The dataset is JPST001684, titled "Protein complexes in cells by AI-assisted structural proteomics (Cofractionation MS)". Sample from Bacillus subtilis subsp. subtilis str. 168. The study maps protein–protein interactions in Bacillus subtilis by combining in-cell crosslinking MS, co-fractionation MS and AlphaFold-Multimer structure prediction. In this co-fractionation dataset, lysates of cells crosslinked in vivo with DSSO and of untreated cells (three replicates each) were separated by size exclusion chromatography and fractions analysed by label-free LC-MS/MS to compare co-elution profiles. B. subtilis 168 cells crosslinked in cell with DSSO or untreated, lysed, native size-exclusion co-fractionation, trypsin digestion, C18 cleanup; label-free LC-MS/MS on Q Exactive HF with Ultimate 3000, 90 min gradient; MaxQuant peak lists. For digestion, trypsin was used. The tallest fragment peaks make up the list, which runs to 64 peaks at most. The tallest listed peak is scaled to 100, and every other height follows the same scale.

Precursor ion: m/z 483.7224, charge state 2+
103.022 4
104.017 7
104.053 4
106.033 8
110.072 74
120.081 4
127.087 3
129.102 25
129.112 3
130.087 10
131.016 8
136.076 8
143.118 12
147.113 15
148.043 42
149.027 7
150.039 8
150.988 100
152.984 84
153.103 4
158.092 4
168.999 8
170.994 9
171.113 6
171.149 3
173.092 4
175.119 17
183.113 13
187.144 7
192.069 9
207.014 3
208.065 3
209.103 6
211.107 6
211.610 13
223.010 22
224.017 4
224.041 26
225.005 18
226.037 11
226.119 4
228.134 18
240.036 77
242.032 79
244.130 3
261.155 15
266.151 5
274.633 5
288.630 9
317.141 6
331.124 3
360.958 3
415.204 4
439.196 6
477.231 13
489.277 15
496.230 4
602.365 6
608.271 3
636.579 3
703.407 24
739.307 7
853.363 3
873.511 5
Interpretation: LNMMSENK - 90%
Mods: none
Elemental formula: C38H67N11O14S2
Calculated mass: 965.4310 Da
Precursor mass error: -0.8 ppm
Intensity explained: 13%
Bond coverage: 6 of 7
Protein match: Uncharacterized protein YsmA (ysmA, P11469)
Organism: Bacillus subtilis
Order not shown by the fragments: S5-E6
Assigned peaks: immonium M (104.053) | y1-H2O (129.102) | y1-NH3 (130.087) | y1 (147.113) | b2-NH3 (211.107) | b2 (228.134) | y2-NH3 (244.130) | y2 (261.155) | y4 (477.231) | y5 (608.271) | y6 (739.307) | y7 (853.363)